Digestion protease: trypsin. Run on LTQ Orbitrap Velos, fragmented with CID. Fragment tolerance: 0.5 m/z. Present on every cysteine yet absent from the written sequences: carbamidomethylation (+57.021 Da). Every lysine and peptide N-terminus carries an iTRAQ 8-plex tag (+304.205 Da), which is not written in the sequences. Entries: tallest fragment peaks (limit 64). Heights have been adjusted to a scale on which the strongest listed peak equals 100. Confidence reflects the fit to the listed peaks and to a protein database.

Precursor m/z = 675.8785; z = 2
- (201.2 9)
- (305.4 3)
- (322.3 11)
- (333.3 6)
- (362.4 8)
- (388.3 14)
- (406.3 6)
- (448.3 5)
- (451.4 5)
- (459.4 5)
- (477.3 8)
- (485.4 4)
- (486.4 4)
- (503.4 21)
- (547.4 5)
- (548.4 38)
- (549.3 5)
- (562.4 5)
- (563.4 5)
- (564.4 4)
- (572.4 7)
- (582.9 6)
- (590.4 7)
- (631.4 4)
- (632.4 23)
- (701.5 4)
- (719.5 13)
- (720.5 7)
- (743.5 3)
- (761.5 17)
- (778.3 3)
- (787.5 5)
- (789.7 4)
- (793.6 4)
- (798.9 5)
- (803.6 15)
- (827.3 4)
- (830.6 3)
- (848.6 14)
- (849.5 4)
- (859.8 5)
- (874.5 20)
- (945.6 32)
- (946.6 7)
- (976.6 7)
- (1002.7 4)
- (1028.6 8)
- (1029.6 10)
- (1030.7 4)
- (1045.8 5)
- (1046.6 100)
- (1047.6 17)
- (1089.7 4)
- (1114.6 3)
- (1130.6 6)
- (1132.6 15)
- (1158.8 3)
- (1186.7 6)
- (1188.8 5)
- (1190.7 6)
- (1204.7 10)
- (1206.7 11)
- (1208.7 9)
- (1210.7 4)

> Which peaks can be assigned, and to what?
| m/z | ion |
|---|---|
| 503.4 | y4 |
| 632.4 | y5 |
| 761.5 | y6 |
| 874.5 | y7 |
| 945.6 | y8 |
| 406.3 | b1 |
| 477.3 | b2 |
| 590.4 | b3 |
| 719.5 | b4 |
| 848.6 | b5 |
| 976.6 | b6 |
| 1089.7 | b7 |
| 485.4 | y4-H2O |
| 743.5 | y6-H2O |
| 459.4 | b2-H2O |
| 572.4 | b3-H2O |
| 701.5 | b4-H2O |
| 830.6 | b5-H2O |
| 1158.8 | b8-H2O |
| 562.4 | a3 |
| 720.5 | b4 13C |
| 849.5 | b5 13C |
| 946.6 | y8 13C |

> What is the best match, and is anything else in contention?
TALEEQLSR - almost certain

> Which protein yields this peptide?
Unconventional myosin-XVIIIa (Myo18a, D3ZFD0, Rattus norvegicus), residues 1718 to 1726.

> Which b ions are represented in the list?
b1, b2, b3, b4, b5, b6 and b7.

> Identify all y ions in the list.
y4, y5, y6, y7 and y8.